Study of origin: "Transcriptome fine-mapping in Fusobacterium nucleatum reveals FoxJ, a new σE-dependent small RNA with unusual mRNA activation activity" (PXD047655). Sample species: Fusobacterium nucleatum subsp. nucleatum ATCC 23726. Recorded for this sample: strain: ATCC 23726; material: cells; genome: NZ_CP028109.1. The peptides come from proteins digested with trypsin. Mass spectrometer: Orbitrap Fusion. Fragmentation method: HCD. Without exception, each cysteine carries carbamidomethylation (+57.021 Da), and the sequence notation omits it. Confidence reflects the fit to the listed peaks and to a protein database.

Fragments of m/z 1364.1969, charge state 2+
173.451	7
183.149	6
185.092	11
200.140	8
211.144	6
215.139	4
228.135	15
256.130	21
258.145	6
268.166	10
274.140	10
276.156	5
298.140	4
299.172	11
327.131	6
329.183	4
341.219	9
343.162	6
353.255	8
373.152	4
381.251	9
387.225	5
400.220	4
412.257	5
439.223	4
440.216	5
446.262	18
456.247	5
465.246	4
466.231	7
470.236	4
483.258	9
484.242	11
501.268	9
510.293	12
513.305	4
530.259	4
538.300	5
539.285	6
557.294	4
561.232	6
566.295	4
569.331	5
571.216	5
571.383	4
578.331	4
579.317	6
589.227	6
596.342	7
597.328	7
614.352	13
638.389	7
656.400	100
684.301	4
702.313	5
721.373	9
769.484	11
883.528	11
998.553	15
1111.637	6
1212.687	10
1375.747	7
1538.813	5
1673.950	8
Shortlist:
1. TTALNILEDMSYYTIDNLPLGLEK: 0.99
Elemental formula: C122H195N27O41S
Precursor mass error: +2.5 ppm
Measured neutral mass: 2726.379 Da
Annotation: 276.156 [y2], 446.262 [y4], 656.400 [y6], 769.484 [y7], 883.528 [y8], 998.553 [y9], 1111.637 [y10], 1212.687 [y11], 1375.747 [y12], 1538.813 [y13], 274.140 [b3], 387.225 [b4], 501.268 [b5], 614.352 [b6], 258.145 [y2-H2O], 638.389 [y6-H2O], 185.092 [b2-H2O], 256.130 [b3-H2O], 483.258 [b5-H2O], 484.242 [b5-NH3], 596.342 [b6-H2O], 597.328 [b6-NH3], 183.149 [int(LP-CO)], 200.140 [int(LN-CO)], 211.144 [int(LP)], 215.139 [int(TI)], 228.135 [int(LN)], 268.166 [int(PLG)], 299.172 [int(ALN)], 341.219 [int(LNI)], 343.162 [int(IDN)], 381.251 [int(LPLG)], 400.220 [int(TALN)], 412.257 [int(ALNI)], 440.216 [int(DNLP)], 456.247 [int(IDNL)], 510.293 [int(PLGLE)]